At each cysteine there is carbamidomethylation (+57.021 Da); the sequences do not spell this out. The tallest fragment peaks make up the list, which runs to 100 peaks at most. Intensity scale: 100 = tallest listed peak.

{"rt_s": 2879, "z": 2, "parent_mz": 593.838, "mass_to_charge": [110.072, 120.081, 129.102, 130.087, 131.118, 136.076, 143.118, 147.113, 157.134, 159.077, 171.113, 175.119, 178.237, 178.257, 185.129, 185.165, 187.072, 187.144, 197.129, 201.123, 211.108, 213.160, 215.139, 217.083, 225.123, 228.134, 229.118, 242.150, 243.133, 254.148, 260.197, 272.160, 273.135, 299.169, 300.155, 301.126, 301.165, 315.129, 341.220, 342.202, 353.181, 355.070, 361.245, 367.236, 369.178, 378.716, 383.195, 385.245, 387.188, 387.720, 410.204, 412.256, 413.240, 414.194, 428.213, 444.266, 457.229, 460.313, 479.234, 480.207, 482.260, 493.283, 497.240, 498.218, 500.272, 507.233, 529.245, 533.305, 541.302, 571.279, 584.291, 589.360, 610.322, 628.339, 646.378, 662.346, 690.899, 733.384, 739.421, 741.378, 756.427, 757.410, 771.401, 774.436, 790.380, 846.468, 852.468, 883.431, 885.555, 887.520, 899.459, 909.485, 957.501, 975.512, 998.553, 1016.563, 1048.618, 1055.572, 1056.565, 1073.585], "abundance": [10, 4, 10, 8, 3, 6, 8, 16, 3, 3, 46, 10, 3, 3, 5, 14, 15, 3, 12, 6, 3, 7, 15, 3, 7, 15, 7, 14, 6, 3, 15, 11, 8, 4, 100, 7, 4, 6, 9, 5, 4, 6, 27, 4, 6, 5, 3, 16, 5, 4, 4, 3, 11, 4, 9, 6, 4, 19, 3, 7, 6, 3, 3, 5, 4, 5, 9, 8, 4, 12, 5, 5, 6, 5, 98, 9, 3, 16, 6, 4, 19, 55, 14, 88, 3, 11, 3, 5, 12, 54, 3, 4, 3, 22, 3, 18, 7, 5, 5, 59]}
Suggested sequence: LGEIQGEVTLK
How sure: firm, 99%
Not ruled out: none
Modifications: none
Chemical formula: C52H91N13O18
Calculated monoisotopic mass: 1185.6605 Da
Explained intensity: 70%
Bonds covered: 10 of 10
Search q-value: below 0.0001
Precursor neutral mass: 1185.661 Da
Order not shown by the fragments: none
Peak labels: 129.102 is y1-H2O, 130.087 is y1-NH3, 143.118 is a2, 147.113 is y1, 159.077 is int. GE-CO, 171.113 is b2, 187.072 is int. GE, 187.144 is int. TL-CO, 197.129 is int. TL-H2O, 201.123 is int. VT, 211.108 is int. EV-H2O, 215.139 is int. TL, 225.123 is int. EI-H2O, 229.118 is int. EV, 242.150 is int. IQ, 243.133 is int. EI, 260.197 is y2, 272.160 is a3, 299.169 is int. IQG, 300.155 is b3, 315.129 is int. QGE, 361.245 is y3, 378.716 is y7-H2O++, 385.245 is a4, 387.188 is int. GEVT, 387.720 is y7++, 413.240 is b4, 428.213 is int. GEIQ, 444.266 is y8++, 460.313 is y4, 500.272 is y9-NH3++, 541.302 is b5, 589.360 is y5, 646.378 is y6, 756.427 is y7-H2O, 757.410 is y7-NH3, 774.436 is y7, 887.520 is y8, 998.553 is y9-H2O, 1016.563 is y9, 1055.572 is y10-H2O, 1056.565 is y10-NH3, 1073.585 is y10
Looks chimeric with: LVELAEGTSIR/2 at m/z 594.33, with 175.119 is y1, 213.160 is b2, 342.202 is b3, 533.305 is y5, 662.346 is y6, 733.384 is y7, 846.468 is y8, 975.512 is y9

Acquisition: The sample under study is from Moorella thermoacetica ATCC 39073. Protease: trypsin. Peptides were fragmented with HCD and the spectra were recorded on Orbitrap Fusion Lumos.